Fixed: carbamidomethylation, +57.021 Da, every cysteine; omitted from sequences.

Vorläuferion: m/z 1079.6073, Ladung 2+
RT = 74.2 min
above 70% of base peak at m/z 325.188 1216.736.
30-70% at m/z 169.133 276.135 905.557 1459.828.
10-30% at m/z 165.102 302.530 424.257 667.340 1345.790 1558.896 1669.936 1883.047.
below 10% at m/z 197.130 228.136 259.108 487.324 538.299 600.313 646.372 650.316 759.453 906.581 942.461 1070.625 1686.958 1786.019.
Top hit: FQPVQVNEPTLPHAINILK, 0.99
Modified residues: none | Molecular formula: C100H160N26O27 | Monoisotopic mass: 2157.1946 Da | Precursor mass error: +2.5 ppm | Share of listed intensity explained: 89% | Bond coverage: 9 of 18 | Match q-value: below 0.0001 | Order not shown by the fragments: F1-Q2, P9-L11, P12-I15, N16-K19
Ions assigned: {"169.133": "PV-CO internal", "197.130": "PV internal", "228.136": "VQ internal", "259.108": "b2-NH3", "276.135": "b2", "325.188": "QPV internal", "424.257": "PVQV internal", "487.324": "y4", "538.299": "PVQVN internal", "600.313": "b5", "646.372": "PHAINI internal", "667.340": "PVQVNE internal", "905.557": "y8", "942.461": "b8", "1216.736": "y11", "1345.790": "y12", "1459.828": "y13", "1558.896": "y14", "1669.936": "y15-NH3", "1686.958": "y15", "1786.019": "y16"}

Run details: The sample was sourced from Microbacterium sp. The sample: strain: HG3. Digestion of the proteins employed trypsin. Instrument for these spectra: Q Exactive HF.